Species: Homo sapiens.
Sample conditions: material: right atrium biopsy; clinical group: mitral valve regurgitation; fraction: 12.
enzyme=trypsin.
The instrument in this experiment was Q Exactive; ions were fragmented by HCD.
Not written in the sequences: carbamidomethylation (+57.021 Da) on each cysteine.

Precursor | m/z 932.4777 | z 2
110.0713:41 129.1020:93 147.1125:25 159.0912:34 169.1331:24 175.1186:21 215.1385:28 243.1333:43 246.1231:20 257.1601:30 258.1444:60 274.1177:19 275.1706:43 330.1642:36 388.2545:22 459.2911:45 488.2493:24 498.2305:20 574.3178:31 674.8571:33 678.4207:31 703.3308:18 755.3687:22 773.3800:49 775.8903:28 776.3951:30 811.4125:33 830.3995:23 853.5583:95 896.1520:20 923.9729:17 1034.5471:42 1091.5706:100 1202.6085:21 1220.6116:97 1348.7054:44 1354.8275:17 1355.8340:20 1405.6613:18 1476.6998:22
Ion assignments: y1+ (147.11) | y2+ (275.17) | y3+ (388.25) | y4+ (459.29) | y5+ (574.32) | y9+ (1034.55) | y10+ (1091.57) | y11+ (1220.61) | y12+ (1348.71) | y12++ (674.86) | y14++ (811.41) | b2+ (243.13) | b3+ (330.16) | b6+ (773.38) | b7+ (830.40) | b12+ (1405.66) | b12++ (703.33) | b13+ (1476.70) | y1-H2O+ (129.10) | y2-H2O+ (257.16) | y2-NH3+ (258.14) | y11-H2O+ (1202.61) | b4-H2O+ (498.23) | b6-H2O+ (755.37) | a2+ (215.14) | int SW-CO (246.12) | int SW (274.12) | imm W (159.09)
Possible identities:
1. LESWKEGPYTVDAIQK (confidence 0.99)
Modifications: none
Chemical formula: C85H130N20O27
Bond coverage: 11 of 15
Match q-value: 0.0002
From protein: Dystrophin (DMD, P11532)
Protein's organism: Homo sapiens